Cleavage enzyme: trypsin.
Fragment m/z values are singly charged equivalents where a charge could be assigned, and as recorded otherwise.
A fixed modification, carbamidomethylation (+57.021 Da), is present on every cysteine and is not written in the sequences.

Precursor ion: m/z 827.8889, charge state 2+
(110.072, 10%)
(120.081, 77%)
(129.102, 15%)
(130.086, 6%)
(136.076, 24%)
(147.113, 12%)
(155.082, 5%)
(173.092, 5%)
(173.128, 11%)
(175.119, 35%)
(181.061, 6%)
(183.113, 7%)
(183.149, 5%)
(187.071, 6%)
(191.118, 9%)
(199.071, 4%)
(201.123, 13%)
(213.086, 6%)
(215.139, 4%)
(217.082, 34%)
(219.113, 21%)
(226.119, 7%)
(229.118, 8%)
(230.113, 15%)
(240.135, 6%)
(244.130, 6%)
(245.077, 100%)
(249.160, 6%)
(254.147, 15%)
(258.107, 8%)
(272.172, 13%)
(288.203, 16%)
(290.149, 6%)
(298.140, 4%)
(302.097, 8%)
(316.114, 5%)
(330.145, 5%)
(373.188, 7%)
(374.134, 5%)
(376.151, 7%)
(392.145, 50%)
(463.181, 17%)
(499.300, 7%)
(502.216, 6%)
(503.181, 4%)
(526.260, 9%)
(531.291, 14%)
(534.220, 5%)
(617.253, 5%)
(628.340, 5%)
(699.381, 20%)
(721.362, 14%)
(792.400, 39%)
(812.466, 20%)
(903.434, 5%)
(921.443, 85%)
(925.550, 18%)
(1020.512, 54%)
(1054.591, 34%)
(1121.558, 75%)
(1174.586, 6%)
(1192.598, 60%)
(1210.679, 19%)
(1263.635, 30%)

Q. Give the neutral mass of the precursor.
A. Computed: 1653.763 Da. Method: (m/z − 1.00728) × 2.

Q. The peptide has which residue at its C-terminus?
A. Arginine, R.

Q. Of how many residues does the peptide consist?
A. 14 residues.

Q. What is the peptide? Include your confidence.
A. {"DEFAATVEAW[Trp->Kynurenin]NELR": "90%"}

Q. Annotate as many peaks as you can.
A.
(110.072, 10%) ?
(120.081, 77%) imm(F)
(129.102, 15%) ?
(130.086, 6%) ?
(136.076, 24%) ?
(147.113, 12%) ?
(155.082, 5%) int(AT-H2O)
(173.092, 5%) int(AT)
(173.128, 11%) int(TV-CO)
(175.119, 35%) y1
(181.061, 6%) ?
(183.113, 7%) int(TV-H2O)
(183.149, 5%) ?
(187.071, 6%) ?
(191.118, 9%) int(FA-CO)
(199.071, 4%) ?
(201.123, 13%) int(TV)
(213.086, 6%) ?
(215.139, 4%) ?
(217.082, 34%) a2
(219.113, 21%) int(FA)
(226.119, 7%) int(AAT-H2O)
(229.118, 8%) int(VE)
(230.113, 15%) ?
(240.135, 6%) ?
(244.130, 6%) int(AAT)
(245.077, 100%) b2
(249.160, 6%) ?
(254.147, 15%) ?
(258.107, 8%) ?
(272.172, 13%) ?
(288.203, 16%) y2
(290.149, 6%) int(FAA)
(298.140, 4%) ?
(302.097, 8%) ?
(316.114, 5%) ?
(330.145, 5%) ?
(373.188, 7%) ?
(374.134, 5%) b3-H2O
(376.151, 7%) ?
(392.145, 50%) b3
(463.181, 17%) b4
(499.300, 7%) ?
(502.216, 6%) ?
(503.181, 4%) ?
(526.260, 9%) ?
(531.291, 14%) y4
(534.220, 5%) b5
(617.253, 5%) b6-H2O
(628.340, 5%) ?
(699.381, 20%) ?
(721.362, 14%) y5
(792.400, 39%) y6
(812.466, 20%) ?
(903.434, 5%) y7-H2O
(921.443, 85%) y7
(925.550, 18%) ?
(1020.512, 54%) y8
(1054.591, 34%) ?
(1121.558, 75%) y9
(1174.586, 6%) y10-H2O
(1192.598, 60%) y10
(1210.679, 19%) ?
(1263.635, 30%) y11

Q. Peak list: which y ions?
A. y1, y2, y4, y5, y6, y7, y8, y9, y10 and y11.

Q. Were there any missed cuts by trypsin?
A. No missed cleavages.